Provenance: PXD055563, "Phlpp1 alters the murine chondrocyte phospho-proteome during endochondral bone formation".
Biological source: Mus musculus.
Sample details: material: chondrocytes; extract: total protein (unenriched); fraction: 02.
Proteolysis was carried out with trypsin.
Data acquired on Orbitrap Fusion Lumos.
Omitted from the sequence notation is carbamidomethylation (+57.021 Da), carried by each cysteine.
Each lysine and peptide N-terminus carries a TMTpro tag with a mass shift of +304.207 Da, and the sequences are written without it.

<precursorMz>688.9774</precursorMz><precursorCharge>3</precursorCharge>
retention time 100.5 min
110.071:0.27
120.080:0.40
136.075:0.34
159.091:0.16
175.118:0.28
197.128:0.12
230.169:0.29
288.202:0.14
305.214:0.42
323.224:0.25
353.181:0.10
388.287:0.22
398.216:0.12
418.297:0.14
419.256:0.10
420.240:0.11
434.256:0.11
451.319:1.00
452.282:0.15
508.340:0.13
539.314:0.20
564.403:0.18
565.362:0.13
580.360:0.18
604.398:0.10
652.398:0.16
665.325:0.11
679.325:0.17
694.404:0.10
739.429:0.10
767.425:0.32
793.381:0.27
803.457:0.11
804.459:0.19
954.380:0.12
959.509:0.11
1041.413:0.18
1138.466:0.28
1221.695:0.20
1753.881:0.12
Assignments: {"305.214": "cleaved tag", "120.080": "imm. F", "767.425": "b(4)", "1138.466": "y(9)", "175.118": "y(1)", "539.314": "b(2)", "1041.413": "y(8)", "679.325": "y(5)", "652.398": "b(3)", "452.282": "b(1)", "288.202": "y(2)", "954.380": "y(7)", "739.429": "a(4)"}
Shortlist:
1) FSLDCPSCDMMELR, confident, 99%
Modifications: only the fixed ones | Chemical formula: C79[13C]7H138N20[15N]2O28S4 | Calculated mass: 2063.9109 Da | Intensity explained: 36% | Bonds covered: 10 of 13 | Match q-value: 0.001 | Protein match: Cell division cycle and apoptosis regulator protein 1 (Ccar1, Q8CH18) | Location: 366-379 | Organism: Mus musculus